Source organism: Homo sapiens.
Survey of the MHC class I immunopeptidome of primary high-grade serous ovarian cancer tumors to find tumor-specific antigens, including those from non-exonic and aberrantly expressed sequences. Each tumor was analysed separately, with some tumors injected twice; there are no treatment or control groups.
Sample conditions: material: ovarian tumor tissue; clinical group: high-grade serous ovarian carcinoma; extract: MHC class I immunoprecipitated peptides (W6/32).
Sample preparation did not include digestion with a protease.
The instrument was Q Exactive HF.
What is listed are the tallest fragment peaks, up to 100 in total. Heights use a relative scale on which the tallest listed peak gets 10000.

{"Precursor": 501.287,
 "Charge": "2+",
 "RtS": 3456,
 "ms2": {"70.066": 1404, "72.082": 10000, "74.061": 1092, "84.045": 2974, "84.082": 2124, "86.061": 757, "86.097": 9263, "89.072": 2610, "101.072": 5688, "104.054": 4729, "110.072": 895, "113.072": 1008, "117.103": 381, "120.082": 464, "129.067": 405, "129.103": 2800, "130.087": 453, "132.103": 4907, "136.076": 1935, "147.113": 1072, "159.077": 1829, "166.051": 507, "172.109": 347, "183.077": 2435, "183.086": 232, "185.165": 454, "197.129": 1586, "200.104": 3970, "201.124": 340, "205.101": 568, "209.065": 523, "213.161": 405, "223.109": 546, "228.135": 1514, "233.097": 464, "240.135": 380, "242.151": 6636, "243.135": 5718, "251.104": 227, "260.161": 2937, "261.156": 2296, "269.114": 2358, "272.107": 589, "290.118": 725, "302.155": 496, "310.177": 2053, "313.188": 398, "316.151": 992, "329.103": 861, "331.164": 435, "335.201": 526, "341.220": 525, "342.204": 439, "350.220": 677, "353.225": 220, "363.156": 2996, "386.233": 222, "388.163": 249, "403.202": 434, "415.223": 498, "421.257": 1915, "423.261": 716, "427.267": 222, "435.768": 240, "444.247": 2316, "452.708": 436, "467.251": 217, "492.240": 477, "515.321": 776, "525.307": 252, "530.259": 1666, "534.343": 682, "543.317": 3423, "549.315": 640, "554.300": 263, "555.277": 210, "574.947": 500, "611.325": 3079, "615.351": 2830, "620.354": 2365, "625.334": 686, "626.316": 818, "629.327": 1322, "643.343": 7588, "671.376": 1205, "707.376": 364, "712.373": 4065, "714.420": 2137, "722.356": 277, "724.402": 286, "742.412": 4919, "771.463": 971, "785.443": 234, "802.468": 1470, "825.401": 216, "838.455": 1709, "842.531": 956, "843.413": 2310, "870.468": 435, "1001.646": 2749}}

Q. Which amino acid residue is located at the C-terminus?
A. The residue is leucine or isoleucine (L/I).

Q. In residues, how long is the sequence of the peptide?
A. Length: 9 residues.

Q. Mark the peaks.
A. y1 at 132.103, y2 at 260.161, y7 at 802.468, b2 at 200.104, b5 at 530.259, b6 at 643.343, b7 at 742.412, b8 at 870.468, y2-H2O at 242.151, y2-NH3 at 243.135, y3-H2O at 341.220, y3-NH3 at 342.204, y7-NH3 at 785.443, b2-NH3 at 183.077, b6-H2O at 625.334, b6-NH3 at 626.316, b7-H2O at 724.402, a2 at 172.109, a6 at 615.351, a7 at 714.420, internal SDI at 316.151, internal KSD at 331.164, internal SDIV at 415.223, internal KSDI at 444.247, imm. V at 72.082, imm. Q-NH3 at 84.045, imm. K-NH3 at 84.082, imm. L/I at 86.097, imm. Q at 101.072

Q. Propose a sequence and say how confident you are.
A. {"AQKSDIVQL": "confident"}
Probably co-isolated: GTMTGMLYK (2+, m/z 501.24): y1 at 147.113, b2 at 159.077, b3 at 290.118, y2 at 310.177, y3 at 423.261, y4 at 554.300, y5 at 611.325, y6 at 712.373, y7 at 843.413